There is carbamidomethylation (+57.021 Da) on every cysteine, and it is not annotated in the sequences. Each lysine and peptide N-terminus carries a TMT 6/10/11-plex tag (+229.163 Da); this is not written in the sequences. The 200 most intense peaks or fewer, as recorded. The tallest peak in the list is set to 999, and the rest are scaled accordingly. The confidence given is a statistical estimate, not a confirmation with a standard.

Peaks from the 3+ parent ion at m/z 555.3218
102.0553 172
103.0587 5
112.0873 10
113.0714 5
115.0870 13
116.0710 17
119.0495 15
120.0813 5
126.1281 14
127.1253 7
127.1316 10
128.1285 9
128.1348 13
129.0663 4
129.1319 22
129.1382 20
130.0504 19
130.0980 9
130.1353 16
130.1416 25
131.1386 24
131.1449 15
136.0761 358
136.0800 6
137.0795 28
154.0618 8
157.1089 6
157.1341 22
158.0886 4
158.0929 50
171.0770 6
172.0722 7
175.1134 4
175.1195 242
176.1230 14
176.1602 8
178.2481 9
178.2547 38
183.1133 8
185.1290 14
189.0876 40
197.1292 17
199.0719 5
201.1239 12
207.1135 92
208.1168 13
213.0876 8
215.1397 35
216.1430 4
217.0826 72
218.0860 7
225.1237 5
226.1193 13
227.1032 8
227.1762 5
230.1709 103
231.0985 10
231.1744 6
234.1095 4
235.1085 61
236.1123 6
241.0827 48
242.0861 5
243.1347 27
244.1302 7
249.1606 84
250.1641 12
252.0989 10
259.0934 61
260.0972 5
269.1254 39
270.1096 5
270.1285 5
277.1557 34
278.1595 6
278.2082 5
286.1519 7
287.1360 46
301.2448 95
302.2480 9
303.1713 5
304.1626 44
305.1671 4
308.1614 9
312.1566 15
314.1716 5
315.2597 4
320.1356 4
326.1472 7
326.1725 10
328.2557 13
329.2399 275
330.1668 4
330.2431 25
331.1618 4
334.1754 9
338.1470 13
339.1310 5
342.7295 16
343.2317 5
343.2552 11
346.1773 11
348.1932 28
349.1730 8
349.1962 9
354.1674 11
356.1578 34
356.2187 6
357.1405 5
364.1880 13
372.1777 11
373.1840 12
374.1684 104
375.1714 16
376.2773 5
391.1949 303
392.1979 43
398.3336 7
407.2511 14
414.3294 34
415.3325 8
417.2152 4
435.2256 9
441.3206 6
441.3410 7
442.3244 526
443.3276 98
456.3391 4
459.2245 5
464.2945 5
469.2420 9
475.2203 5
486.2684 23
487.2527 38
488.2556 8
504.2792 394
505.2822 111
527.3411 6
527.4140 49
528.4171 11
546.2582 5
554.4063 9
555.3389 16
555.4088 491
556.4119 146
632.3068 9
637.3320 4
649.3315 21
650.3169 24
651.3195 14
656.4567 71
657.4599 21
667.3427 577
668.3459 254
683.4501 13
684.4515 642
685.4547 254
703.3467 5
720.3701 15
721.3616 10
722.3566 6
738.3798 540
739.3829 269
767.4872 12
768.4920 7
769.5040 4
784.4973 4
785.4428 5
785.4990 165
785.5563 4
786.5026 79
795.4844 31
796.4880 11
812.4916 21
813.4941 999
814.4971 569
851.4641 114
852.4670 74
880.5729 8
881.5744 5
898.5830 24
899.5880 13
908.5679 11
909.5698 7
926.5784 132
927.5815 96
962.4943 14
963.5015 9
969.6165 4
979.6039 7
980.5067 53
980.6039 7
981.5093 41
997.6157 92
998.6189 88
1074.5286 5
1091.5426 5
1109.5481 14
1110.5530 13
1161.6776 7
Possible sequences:
1) VLLEELAYLSER, 99%
Mods: only the fixed ones
Formula: C73[13C]4H127N16[15N]O23
Calculated monoisotopic mass: 1662.9395 Da
Precursor mass error: +2.4 ppm
Intensity explained: 88%
Bonds covered: 11 of 11
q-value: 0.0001
Protein match: Adenylosuccinate synthetase (purA, B8G0I5)
Position in protein: 78-89
Measured neutral mass: 1662.944 Da
Order not shown by the fragments: none
Peak assignments:
813.4941: b5
684.4515: b4
667.3427: y5
814.4971: b5 13C
738.3798: y6
442.3244: b2
504.2792: y4
136.0761: Imm-Y
391.1949: y3
329.2399: b1
739.3829: y6 13C
685.4547: b4 13C
668.3459: y5 13C
175.1195: y1
102.0553: Imm-E
785.4990: a5
926.5784: b6
851.4641: y7
505.2822: y4 13C
374.1684: y3-NH3
230.1709: whole tag
443.3276: b2 13C
927.5815: b6 13C
301.2448: a1
997.6157: b7
207.1135: int(AY-CO)
998.6189: b7 13C
249.1606: int(YL-CO)
786.5026: a5 13C
852.4670: y7 13C
217.0826: int(SE)
656.4567: a4
235.1085: int(AY)
259.0934: int(EE)
980.5067: y8
158.0929: y1-NH3
527.4140: a3
241.0827: int(EE-H2O)
287.1360: y2-NH3
304.1626: y2
392.1979: y3 13C
981.5093: y8 13C
189.0876: int(SE-CO)
487.2527: y4-NH3
215.1397: int(LE-CO)
277.1557: int(YL)
414.3294: a2
795.4844: b5-H2O
137.0795: Imm-Y 13C
348.1932: int(LAY)
243.1347: int(LE)
330.2431: b1 13C
130.1416: tag reporter
131.1386: tag reporter
898.5830: a6
650.3169: y5-NH3
486.2684: y4-H2O
157.1341: int(LA-CO)
129.1319: tag reporter
649.3315: y5-H2O
657.4599: a4 13C
129.1382: tag reporter
130.1353: tag reporter
375.1714: y3-NH3 13C
312.1566: int(LSE-H2O)
720.3701: y6-H2O
131.1449: tag reporter
126.1281: tag reporter
1109.5481: y9
185.1290: int(LA)
651.3195: y5-NH3 13C
176.1230: y1 13C
962.4943: y8-H2O
364.1880: int(YLS)
128.1348: tag reporter
1110.5530: y9 13C
899.5880: a6 13C
208.1168: int(AY-CO) 13C
373.1840: y3-H2O
250.1641: int(YL-CO) 13C
201.1239: int(LS)
354.1674: int(LEE-H2O)
908.5679: b6-H2O
796.4880: b5-H2O 13C
346.1773: int(YLS-H2O)
528.4171: a3 13C
372.1777: int(LEE)
231.0985: int(EE-CO)
127.1316: tag reporter
112.0873: Imm-R-NH3
963.5015: y8-H2O 13C
334.1754: y5^2
128.1285: tag reporter
302.2480: a1 13C
435.2256: int(AYLS)
349.1962: int(LAY) 13C
183.1133: int(LS-H2O)
488.2556: y4-NH3 13C
415.3325: a2 13C
286.1519: y2-H2O
127.1253: tag reporter
979.6039: b7-H2O
909.5698: b6-H2O 13C
244.1302: y4-NH3^2
980.6039: b7-H2O 13C
218.0860: int(SE) 13C
231.1744: whole tag 13C
356.2187: int(LLE)
157.1089: y1-H2O
278.1595: int(YL) 13C
236.1123: int(AY) 13C
199.0719: int(SE-H2O)
260.0972: int(EE) 13C
225.1237: int(LE-H2O)
314.1716: int(ELA)
103.0587: Imm-E 13C
1091.5426: y9-H2O
227.1762: int(LL)
242.0861: int(EE-H2O) 13C
969.6165: a7
305.1671: y2 13C
216.1430: int(LE-CO) 13C
330.1668: int(LSE)

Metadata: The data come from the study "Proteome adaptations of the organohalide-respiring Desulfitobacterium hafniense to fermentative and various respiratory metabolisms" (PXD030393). The sample material stems from Desulfitobacterium hafniense DCB-2. Protein cleavage by trypsin. Recorded with HCD fragmentation (instrument: Orbitrap Fusion Lumos).